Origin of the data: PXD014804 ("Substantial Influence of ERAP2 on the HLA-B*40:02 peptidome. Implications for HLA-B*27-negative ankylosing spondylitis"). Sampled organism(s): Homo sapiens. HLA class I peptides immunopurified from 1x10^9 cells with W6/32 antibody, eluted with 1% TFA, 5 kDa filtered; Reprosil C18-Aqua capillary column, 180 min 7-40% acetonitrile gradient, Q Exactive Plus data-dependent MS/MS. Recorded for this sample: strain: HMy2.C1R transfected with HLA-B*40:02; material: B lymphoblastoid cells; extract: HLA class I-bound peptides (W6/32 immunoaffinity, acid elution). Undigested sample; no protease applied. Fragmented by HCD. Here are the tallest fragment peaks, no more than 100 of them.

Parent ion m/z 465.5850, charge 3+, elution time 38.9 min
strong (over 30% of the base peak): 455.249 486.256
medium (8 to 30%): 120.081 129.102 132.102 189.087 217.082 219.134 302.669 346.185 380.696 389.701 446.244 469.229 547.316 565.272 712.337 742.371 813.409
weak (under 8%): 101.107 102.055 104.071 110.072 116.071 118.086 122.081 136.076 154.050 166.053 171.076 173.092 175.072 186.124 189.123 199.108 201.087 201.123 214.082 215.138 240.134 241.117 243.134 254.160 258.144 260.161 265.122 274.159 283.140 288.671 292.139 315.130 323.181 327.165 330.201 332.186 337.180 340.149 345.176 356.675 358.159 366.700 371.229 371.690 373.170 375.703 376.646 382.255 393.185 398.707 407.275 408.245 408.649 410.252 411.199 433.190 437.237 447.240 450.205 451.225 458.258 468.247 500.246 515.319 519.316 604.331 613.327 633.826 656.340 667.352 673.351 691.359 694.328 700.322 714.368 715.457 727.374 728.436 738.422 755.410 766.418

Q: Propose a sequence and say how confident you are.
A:
#1 KELDPRGVHGSSL - 99%

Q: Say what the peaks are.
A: a1 (101.11), immonium E (102.06), immonium H (110.07), y1 (132.10), y2-H2O (201.12), y2 (219.13), b2-H2O (240.13), b2-NH3 (241.12), b2 (258.14), internal ELD-H2O (340.15), y4-H2O (345.18), internal ELD (358.16), b3 (371.23), internal PRGV (410.25), y9-H2O++ (446.24), y9++ (455.25), a4 (458.26), b4-H2O (468.25), b4-NH3 (469.23), b4 (486.26), y5 (500.25), internal PRGVHG (604.33), y12++ (633.83), y7 (656.34)

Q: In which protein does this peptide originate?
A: SH3KBP1-binding protein 1 (SHKBP1, Q8TBC3), residues 82 to 94.

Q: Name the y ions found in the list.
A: y1, y2, y5, y7, y9 and y12.